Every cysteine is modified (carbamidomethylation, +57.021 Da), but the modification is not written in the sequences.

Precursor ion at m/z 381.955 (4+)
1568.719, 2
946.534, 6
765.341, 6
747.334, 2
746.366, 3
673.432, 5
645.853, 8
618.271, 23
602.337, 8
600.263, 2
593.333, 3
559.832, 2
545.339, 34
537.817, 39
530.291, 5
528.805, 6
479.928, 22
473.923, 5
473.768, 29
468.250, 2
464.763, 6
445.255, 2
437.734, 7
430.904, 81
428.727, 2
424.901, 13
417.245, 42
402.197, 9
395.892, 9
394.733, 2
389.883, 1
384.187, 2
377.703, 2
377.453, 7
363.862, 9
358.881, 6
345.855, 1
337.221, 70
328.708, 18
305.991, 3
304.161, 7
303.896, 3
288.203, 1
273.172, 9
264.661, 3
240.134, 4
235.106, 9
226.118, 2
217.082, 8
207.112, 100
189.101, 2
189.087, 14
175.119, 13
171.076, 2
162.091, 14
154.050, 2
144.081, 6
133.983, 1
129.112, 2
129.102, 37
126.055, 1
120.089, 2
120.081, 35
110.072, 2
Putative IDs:
#1 SFSEKGTDKKLER (prob. 99%)
Share of listed intensity explained: 77% | Bonds covered: 12 of 12 | Species: Homo sapiens | Observed mass: 1523.791 Da
Interpreted peaks:
120.081,immonium F
129.112,immonium R
175.119,y1
189.087,internal SE-CO
207.112,a2
217.082,internal SE
235.106,b2
264.661,y4-NH3++
273.172,y4++
304.161,y2
328.708,y5-NH3++
337.221,y5++
358.881,y9+++
377.453,precursor-H2O++++
377.703,precursor-NH3++++
394.733,y6++
402.197,internal SEKG
417.245,y3
430.904,y11+++
445.255,y7++
464.763,y8-H2O++
473.768,y8++
479.928,y12+++
528.805,y9-H2O++
537.817,y9++
545.339,y4
593.333,y10-H2O++
602.337,y10++
645.853,y11++
673.432,y5
946.534,y8

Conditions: Source organism: Homo sapiens. Digestion enzyme: trypsin. Precursors were fragmented using HCD.